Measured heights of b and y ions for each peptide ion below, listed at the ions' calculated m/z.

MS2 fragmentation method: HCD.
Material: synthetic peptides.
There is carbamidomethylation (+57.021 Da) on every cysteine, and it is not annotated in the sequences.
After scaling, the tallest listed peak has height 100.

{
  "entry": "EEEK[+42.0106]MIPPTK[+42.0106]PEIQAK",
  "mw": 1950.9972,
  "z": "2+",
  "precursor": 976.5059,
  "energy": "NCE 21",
  "peakList": [[558.241, 4, "b4"], [575.827, 3, "y10++"], [685.388, 6, "y6"], [689.281, 13, "b5"], [802.365, 38, "b6"], [855.493, 1, "y7"], [1053.594, 3, "y9"], [1150.647, 100, "y10"], [1263.731, 6, "y11"], [1267.624, 2, "b10"], [1394.771, 3, "y12"]]
}

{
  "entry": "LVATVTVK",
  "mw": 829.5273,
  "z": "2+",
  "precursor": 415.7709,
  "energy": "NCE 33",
  "peakList": [[147.113, 17, "y1"], [213.160, 24, "b2"], [246.181, 18, "y2"], [284.197, 2, "b3"], [347.229, 35, "y3"], [446.297, 12, "y4"], [547.345, 16, "y5"], [618.382, 100, "y6"], [717.451, 21, "y7"]]
}

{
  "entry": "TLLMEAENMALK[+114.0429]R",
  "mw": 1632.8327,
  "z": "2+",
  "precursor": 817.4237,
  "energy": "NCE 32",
  "peakList": [[175.119, 19, "y1"], [215.139, 100, "b2"], [328.223, 55, "b3"], [417.257, 14, "y2"], [459.264, 6, "b4"], [530.341, 16, "y3"], [588.306, 6, "b5"], [601.378, 29, "y4"], [653.816, 6, "y10++"], [732.419, 23, "y5"], [846.461, 51, "y6"], [975.504, 66, "y7"], [1046.541, 99, "y8"], [1175.584, 98, "y9"], [1306.624, 82, "y10"], [1419.708, 38, "y11"]]
}

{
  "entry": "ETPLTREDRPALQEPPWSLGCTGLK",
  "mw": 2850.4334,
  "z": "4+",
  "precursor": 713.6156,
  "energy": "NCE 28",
  "peakList": [[147.113, 4, "y1"], [260.197, 3, "y2"], [418.266, 3, "y4"], [546.281, 5, "b14+++"], [559.787, 4, "y10++"], [578.297, 6, "y5"], [608.313, 29, "y11++"], [635.318, 42, "y6"], [690.367, 3, "b12++"], [748.402, 14, "y7"], [754.397, 9, "b13++"], [793.406, 3, "y14++"], [818.918, 100, "b14++"], [835.434, 30, "y8"], [864.755, 15, "b23+++"], [867.444, 18, "b15++"], [874.455, 3, "y23+++"], [877.451, 4, "y16++"], [902.450, 7, "b24+++"], [942.453, 4, "b8"], [1009.010, 5, "b17++"], [1021.514, 12, "y9"], [1052.526, 8, "b18++"], [1118.566, 8, "y10"]]
}

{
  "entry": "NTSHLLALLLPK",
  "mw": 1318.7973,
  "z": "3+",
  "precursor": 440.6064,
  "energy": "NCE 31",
  "peakList": [[147.113, 10, "y1"], [216.098, 4, "b2"], [235.670, 3, "y4++"], [244.166, 100, "y2"], [292.213, 3, "y5++"], [357.250, 28, "y3"], [440.189, 5, "b4"], [470.334, 29, "y4"], [509.345, 7, "y9++"], [552.861, 7, "y10++"], [553.273, 7, "b5"], [583.418, 16, "y5"], [603.384, 5, "y11++"], [654.455, 23, "y6"], [666.357, 4, "b6"], [737.394, 7, "b7"], [767.539, 11, "y7"], [850.478, 3, "b8"], [880.623, 8, "y8"]]
}

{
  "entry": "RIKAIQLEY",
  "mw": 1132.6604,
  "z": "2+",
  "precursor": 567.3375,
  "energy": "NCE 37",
  "peakList": [[182.081, 62, "y1"], [235.166, 4, "b4++"], [270.192, 21, "b2"], [291.708, 8, "b5++"], [311.124, 5, "y2"], [355.737, 14, "b6++"], [398.287, 91, "b3"], [412.279, 10, "b7++"], [469.325, 38, "b4"], [476.801, 5, "b8++"], [582.409, 60, "b5"], [710.467, 100, "b6"], [823.551, 29, "b7"], [952.594, 24, "b8"]]
}

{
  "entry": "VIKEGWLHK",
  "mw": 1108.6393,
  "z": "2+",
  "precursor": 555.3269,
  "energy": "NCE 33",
  "peakList": [[147.113, 21, "y1"], [213.160, 14, "b2"], [284.172, 30, "y2"], [341.255, 2, "b3"], [385.203, 3, "y6++"], [397.256, 12, "y3"], [449.251, 54, "y7++"], [470.297, 8, "b4"], [482.274, 3, "b8++"], [505.793, 24, "y8++"], [583.335, 5, "y4"], [640.357, 35, "y5"], [713.398, 2, "b6"], [769.399, 72, "y6"], [826.482, 5, "b7"], [897.494, 100, "y7"], [963.541, 5, "b8"], [1010.578, 10, "y8"]]
}

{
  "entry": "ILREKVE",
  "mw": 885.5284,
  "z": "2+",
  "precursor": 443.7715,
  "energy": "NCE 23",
  "peakList": [[148.060, 44, "y1"], [227.175, 6, "b2"], [247.129, 27, "y2"], [320.711, 9, "b5++"], [370.245, 100, "b6++"], [375.224, 3, "y3"], [383.277, 3, "b3"], [387.229, 7, "y6++"], [512.319, 4, "b4"], [640.414, 53, "b5"], [660.367, 13, "y5"], [739.482, 46, "b6"], [773.452, 15, "y6"]]
}

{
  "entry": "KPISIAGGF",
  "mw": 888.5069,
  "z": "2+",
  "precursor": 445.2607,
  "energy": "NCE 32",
  "peakList": [[166.086, 100, "y1"], [223.108, 29, "y2"], [226.155, 4, "b2"], [280.129, 4, "y3"], [339.239, 9, "b3"], [351.166, 4, "y4"], [426.271, 5, "b4"], [539.355, 16, "b5"], [610.392, 13, "b6"], [667.414, 16, "b7"], [724.435, 28, "b8"]]
}

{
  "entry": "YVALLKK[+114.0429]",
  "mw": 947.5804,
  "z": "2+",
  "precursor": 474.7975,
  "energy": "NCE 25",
  "peakList": [[261.156, 3, "y1"], [263.139, 31, "b2"], [334.176, 10, "b3"], [343.732, 2, "y5++"], [389.251, 7, "y2"], [393.266, 2, "y6++"], [447.260, 2, "b4"], [502.335, 14, "y3"], [615.419, 13, "y4"], [686.456, 100, "y5"], [785.524, 7, "y6"]]
}

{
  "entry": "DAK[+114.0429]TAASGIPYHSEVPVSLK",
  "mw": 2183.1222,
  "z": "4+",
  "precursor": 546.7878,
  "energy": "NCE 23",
  "peakList": [[147.113, 2, "y1"], [187.071, 3, "b2"], [301.151, 4, "b5++"], [336.669, 3, "b6++"], [380.185, 2, "b7++"], [408.696, 2, "b8++"], [419.228, 9, "y11+++"], [429.209, 3, "b3"], [456.922, 1, "y12+++"], [465.238, 2, "b9++"], [498.280, 5, "y9++"], [504.940, 3, "y14+++"], [528.619, 2, "y15+++"], [530.257, 2, "b4"], [543.350, 4, "y5"], [579.811, 1, "y10++"], [601.294, 6, "b5"], [628.338, 100, "y11++"], [666.693, 11, "y18+++"], [672.331, 6, "b6"], [684.880, 5, "y12++"], [713.390, 22, "y13++"], [756.906, 30, "y14++"], [759.363, 2, "b7"], [792.425, 15, "y15++"], [816.385, 19, "b8"], [827.944, 2, "y16++"], [858.493, 2, "y8"], [929.469, 1, "b9"]]
}

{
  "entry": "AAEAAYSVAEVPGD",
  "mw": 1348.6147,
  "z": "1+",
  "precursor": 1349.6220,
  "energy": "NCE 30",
  "peakList": [[272.124, 57, "b3"], [288.119, 33, "y3"], [343.161, 49, "b4"], [387.187, 29, "y4"], [414.198, 87, "b5"], [577.262, 100, "b6"], [664.294, 53, "b7"], [763.362, 39, "b8"], [834.399, 56, "b9"], [963.442, 43, "b10"]]
}

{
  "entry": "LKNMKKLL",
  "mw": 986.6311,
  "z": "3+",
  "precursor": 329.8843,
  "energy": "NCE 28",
  "peakList": [[132.102, 21, "y1"], [187.144, 3, "y3++"], [242.186, 21, "b2"], [245.186, 10, "y2"], [356.229, 5, "b3"], [372.233, 31, "b6++"], [373.281, 12, "y3"], [373.733, 10, "y6++"], [428.775, 15, "b7++"], [437.781, 100, "y7++"], [487.270, 5, "b4"], [501.376, 7, "y4"], [615.365, 26, "b5"], [632.416, 9, "y5"], [743.460, 8, "b6"], [746.459, 12, "y6"]]
}

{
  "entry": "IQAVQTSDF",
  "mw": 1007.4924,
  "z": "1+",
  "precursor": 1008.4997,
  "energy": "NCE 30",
  "peakList": [[166.086, 5, "y1"], [242.150, 55, "b2"], [281.113, 9, "y2"], [313.187, 100, "b3"], [368.145, 3, "y3"], [412.255, 24, "b4"], [469.193, 6, "y4"], [540.314, 5, "b5"], [597.251, 11, "y5"], [641.362, 3, "b6"]]
}